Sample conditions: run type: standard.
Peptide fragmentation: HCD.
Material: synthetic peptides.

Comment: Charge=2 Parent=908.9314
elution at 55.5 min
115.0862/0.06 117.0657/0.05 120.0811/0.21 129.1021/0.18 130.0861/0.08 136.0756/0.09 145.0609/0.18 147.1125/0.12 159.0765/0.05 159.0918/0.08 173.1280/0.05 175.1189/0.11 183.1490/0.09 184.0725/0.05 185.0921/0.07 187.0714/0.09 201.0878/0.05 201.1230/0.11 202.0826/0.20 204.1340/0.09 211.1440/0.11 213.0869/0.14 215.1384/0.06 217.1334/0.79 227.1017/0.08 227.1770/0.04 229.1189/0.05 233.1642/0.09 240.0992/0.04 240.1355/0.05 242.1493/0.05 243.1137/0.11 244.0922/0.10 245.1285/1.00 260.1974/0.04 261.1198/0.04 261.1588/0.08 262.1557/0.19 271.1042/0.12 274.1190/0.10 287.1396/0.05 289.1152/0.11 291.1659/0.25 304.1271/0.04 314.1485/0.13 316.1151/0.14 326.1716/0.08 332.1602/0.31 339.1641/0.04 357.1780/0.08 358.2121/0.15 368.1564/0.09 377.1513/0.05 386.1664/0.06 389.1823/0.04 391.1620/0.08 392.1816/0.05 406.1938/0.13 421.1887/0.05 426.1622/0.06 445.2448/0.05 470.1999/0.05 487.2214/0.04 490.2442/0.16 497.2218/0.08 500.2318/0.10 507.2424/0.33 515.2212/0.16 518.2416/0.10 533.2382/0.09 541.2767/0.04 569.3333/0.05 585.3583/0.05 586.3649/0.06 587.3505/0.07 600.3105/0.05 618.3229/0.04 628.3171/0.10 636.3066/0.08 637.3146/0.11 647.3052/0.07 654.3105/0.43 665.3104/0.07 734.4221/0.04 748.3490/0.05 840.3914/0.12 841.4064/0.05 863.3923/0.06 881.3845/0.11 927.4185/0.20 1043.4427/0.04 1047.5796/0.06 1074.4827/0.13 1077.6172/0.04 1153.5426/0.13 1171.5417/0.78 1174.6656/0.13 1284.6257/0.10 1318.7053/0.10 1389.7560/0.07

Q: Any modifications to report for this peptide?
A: Negative.

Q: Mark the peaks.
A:
ion	m/z
a_2+	117.0657
Imm-F	120.0811
y_1-H2O+	129.1021
y_1-NH3+	130.0861
b_2+	145.0609
y_1+	147.1125
Imm-W	159.0918
b_3-H2O+	184.0725
b_3+	202.0826
y_2+	204.1340
a_4+	261.1198
b_4-H2O+	271.1042
b_4+	289.1152
y_3+	291.1659
int SPF-H2O	314.1485
int SPF	332.1602
int PFL	358.2121
b_5-H2O+	368.1564
b_5+	386.1664
int GSPF	389.1823
y_4+	406.1938
int FSW	421.1887
int SPFL	445.2448
y_5+	507.2424
b_6-H2O+	515.2212
int PFSW	518.2416
b_6+	533.2382
b_7-H2O+	628.3171
y_6-H2O+	636.3066
y_6+	654.3105
int PFSWF	665.3104
y_7+	840.3914
y_8+	927.4185
y_9+	1074.4827
y_10-H2O+	1153.5426
y_10+	1171.5417
y_11+	1284.6257

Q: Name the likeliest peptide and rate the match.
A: SGGSPFLPFSWFTDSGK
Conf.: 99%
Close rivals: -

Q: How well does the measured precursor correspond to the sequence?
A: A theoretical m/z of 908.9307 puts the error at +0.8 ppm.

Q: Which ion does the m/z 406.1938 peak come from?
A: mz=406.1938; ion=y_4+; description=the last 4 residues (DSGK), charge 1+